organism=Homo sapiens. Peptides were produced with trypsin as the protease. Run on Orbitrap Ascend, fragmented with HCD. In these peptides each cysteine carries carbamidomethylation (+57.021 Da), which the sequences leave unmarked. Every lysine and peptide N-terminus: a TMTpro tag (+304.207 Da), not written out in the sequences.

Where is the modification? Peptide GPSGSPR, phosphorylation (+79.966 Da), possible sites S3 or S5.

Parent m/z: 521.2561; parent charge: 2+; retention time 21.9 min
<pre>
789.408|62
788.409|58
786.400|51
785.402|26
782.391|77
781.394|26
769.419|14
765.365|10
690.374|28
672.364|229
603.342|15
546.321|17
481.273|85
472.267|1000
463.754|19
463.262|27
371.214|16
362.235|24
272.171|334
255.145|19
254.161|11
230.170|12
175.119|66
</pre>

Site assignment: S5 (GPSGS(ph)PR). Modification at S5 explains b_3 at 546.321 and b_4 at 603.342; modification at S3 does not.

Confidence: 0.99
Identified fragments: 175.119 is y_1, 254.161 is y_2-H2O, 255.145 is y_2-NH3, 272.171 is y_2, 362.235 is b_1, 472.267 is p-H3PO4++, 546.321 is b_3, 603.342 is b_4, 672.364 is b_5-H3PO4, 769.419 is b_6-H3PO4